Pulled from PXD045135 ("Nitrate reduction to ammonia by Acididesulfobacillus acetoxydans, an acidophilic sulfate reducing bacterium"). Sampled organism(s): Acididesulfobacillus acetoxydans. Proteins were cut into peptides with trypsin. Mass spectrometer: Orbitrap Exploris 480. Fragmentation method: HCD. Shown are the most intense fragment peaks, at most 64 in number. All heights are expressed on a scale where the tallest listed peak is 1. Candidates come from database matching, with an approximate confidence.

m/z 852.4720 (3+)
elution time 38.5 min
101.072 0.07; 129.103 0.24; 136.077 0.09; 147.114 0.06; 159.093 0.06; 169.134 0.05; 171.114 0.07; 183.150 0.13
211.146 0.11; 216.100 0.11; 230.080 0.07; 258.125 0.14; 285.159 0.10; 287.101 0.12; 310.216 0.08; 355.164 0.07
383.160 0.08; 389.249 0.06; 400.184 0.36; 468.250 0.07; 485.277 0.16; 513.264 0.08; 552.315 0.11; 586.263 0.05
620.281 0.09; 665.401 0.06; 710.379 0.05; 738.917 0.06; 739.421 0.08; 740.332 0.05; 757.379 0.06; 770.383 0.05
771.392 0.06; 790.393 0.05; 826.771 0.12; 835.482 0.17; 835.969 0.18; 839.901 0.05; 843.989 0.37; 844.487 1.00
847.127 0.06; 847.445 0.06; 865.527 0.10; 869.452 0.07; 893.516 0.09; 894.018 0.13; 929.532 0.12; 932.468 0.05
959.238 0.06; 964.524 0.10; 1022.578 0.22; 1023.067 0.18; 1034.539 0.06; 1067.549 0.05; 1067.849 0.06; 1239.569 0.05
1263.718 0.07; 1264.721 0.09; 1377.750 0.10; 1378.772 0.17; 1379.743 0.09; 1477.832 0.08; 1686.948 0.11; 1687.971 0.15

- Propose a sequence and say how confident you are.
  IGNDIWAVPIVNGNNLSLLYNKK
Probability: 99%

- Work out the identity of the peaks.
  y1 at 147.114 | y3 at 389.249 | y4 at 552.315 | y5 at 665.401 | y7 at 865.527 | y11 at 1263.718 | y12 at 1377.750 | y13 2+ at 738.917 | y15 at 1686.948 | y15 2+ at 843.989 | y16 2+ at 893.516 | b2 at 171.114 | b3 at 285.159 | b4 at 400.184 | b5 at 513.264 | b7 at 770.383 | b8 at 869.452 | y1-H2O at 129.103 | y15-NH3 2+ at 835.482 | b4-NH3 at 383.160 | a5 at 485.277 | internal GND at 287.101 | internal VPI at 310.216 | imm(Y) at 136.077 | imm(W) at 159.093 | y13 2+ isotope at 739.421 | y16 2+ isotope at 894.018 | y11 isotope at 1264.721

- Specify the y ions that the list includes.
  y1, y3, y4, y5, y7, y11, y12, y13, y15 and y16.

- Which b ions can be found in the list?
  b2, b3, b4, b5, b7 and b8.

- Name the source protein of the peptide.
  Bacterial extracellular solute-binding protein (DEACI_0577, A0A8S0XBP5), residues 143 to 165.